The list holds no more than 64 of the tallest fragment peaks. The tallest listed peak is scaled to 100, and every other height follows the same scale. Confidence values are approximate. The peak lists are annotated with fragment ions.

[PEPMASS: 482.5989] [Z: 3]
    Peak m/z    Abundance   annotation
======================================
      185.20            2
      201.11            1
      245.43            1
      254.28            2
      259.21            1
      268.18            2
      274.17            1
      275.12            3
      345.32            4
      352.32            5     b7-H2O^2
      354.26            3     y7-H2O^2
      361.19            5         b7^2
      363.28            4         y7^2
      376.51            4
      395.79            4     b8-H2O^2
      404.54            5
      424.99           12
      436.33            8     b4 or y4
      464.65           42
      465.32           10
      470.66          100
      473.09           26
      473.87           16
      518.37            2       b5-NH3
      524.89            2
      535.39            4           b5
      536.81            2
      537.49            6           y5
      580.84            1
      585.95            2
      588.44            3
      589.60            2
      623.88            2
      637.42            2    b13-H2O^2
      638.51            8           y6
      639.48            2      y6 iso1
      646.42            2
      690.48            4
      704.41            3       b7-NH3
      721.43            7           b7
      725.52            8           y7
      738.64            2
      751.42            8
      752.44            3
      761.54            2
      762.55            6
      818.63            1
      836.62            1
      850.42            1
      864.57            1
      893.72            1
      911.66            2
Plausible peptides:
1. QAHVVGESTTPAIK[Label:13C(6)15N(2)] (99%)
Modifications: a heavy SILAC label on K14
Chemical formula: C56[13C]6H104N16[15N]2O21
Intensity explained: 20%
Bonds covered: 4 of 13
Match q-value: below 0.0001
Protein match: Uncharacterized protein (NWMN_0534, A0A0H3KB62)
Observed mass: 1444.775 Da

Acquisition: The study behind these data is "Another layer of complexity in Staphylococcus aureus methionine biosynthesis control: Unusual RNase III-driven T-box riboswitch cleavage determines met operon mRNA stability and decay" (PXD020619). The sample analysed here came from Staphylococcus aureus subsp. aureus str. Newman. Conditions of this sample: strain: Newman; material: cells; medium: chemically defined medium without methionine; treatment: methionine addition after methionine deprivation; dose: 10 mM methionine. Cleavage enzyme: trypsin. Fragment tolerance: 0.5 m/z.